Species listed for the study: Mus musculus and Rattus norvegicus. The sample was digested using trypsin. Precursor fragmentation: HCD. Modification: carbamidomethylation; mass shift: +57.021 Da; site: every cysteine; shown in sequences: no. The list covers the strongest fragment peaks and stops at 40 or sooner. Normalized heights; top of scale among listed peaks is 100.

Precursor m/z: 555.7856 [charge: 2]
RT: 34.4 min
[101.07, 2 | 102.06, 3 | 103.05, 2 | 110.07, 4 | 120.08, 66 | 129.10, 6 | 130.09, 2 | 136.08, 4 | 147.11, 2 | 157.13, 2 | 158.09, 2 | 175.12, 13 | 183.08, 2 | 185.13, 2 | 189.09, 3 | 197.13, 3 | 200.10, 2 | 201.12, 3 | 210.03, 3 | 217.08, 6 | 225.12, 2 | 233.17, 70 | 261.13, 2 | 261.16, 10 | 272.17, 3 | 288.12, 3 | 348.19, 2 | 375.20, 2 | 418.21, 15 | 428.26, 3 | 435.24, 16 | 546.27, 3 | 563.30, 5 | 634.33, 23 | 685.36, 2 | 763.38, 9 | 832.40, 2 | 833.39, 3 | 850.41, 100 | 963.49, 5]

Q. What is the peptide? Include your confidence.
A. FISEAQPYR, probability 0.99

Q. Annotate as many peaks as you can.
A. [(101.07, "imm. Q"), (102.06, "imm. E"), (120.08, "imm. F"), (136.08, "imm. Y"), (158.09, "y(1)-NH3"), (175.12, "y(1)"), (189.09, "internal SE-CO"), (200.10, "internal AQ"), (201.12, "internal IS"), (217.08, "internal SE"), (233.17, "a(2)"), (261.16, "b(2)"), (288.12, "internal SEA"), (348.19, "b(3)"), (418.21, "y(3)-NH3"), (435.24, "y(3)"), (546.27, "y(4)-NH3"), (563.30, "y(4)"), (634.33, "y(5)"), (763.38, "y(6)"), (832.40, "y(7)-H2O"), (833.39, "y(7)-NH3"), (850.41, "y(7)"), (963.49, "y(8)")]

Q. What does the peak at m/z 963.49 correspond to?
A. m/z 963.49 is due to y(8), that is, the last 8 residues (ISEAQPYR), charge 1+.

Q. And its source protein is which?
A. Serine/threonine-protein kinase LMTK3 (Lmtk3, Q5XJV6, Mus musculus), residues 178 to 186; the same sequence is also encoded elsewhere (other genes: 2).

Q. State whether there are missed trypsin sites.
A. There are none.

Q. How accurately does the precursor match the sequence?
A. The m/z should be 555.7826 in theory, so the error is +5.5 ppm.